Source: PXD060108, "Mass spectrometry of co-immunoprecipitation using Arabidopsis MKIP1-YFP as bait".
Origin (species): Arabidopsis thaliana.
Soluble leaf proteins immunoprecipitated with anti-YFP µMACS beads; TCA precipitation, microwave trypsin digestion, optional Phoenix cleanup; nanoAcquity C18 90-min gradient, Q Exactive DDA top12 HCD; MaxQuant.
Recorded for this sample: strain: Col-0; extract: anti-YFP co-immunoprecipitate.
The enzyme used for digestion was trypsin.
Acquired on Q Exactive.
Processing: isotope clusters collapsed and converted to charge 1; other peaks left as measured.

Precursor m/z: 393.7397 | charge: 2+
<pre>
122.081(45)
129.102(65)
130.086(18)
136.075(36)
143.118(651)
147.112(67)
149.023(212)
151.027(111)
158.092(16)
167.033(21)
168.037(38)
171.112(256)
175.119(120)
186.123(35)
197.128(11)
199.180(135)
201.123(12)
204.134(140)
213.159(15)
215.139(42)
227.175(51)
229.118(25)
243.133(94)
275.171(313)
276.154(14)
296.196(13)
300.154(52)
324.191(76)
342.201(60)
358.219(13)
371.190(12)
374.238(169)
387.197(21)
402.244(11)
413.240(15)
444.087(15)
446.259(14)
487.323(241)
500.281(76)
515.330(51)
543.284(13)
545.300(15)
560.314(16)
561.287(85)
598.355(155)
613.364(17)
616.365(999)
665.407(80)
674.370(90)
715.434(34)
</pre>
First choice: AVELVAGK
Assignment confidence: 99%
Mods: none
Elemental formula: C35H63N9O11
Calculated mass: 785.4647 Da
Error: +0.2 ppm
Backbone bonds with an ion: 7 of 7
Observed mass: 785.465 Da
Order not fixed by the main ion series: none
Fragment annotation:
<pre>
122.081(45) (unassigned)
129.102(65) (y1-18)
130.086(18) (y1-17)
136.075(36) (unassigned)
143.118(651) (a2)
147.112(67) (y1)
149.023(212) (unassigned)
151.027(111) (unassigned)
158.092(16) (unassigned)
167.033(21) (unassigned)
168.037(38) (unassigned)
171.112(256) (b2)
175.119(120) (unassigned)
186.123(35) (y2-18)
197.128(11) (unassigned)
199.180(135) (unassigned)
201.123(12) (internal-VE-28)
204.134(140) (y2)
213.159(15) (internal-LV)
215.139(42) (internal-EL-28)
227.175(51) (unassigned)
229.118(25) (internal-VE)
243.133(94) (internal-EL)
275.171(313) (y3)
276.154(14) (unassigned)
296.196(13) (unassigned)
300.154(52) (b3)
324.191(76) (internal-VEL-18)
342.201(60) (internal-VEL)
358.219(13) (y7(2+))
371.190(12) (unassigned)
374.238(169) (y4)
387.197(21) (unassigned)
402.244(11) (unassigned)
413.240(15) (b4)
444.087(15) (unassigned)
446.259(14) (unassigned)
487.323(241) (y5)
500.281(76) (unassigned)
515.330(51) (unassigned)
543.284(13) (unassigned)
545.300(15) (unassigned)
560.314(16) (unassigned)
561.287(85) (unassigned)
598.355(155) (y6-18)
613.364(17) (unassigned)
616.365(999) (y6)
665.407(80) (unassigned)
674.370(90) (unassigned)
715.434(34) (y7)
</pre>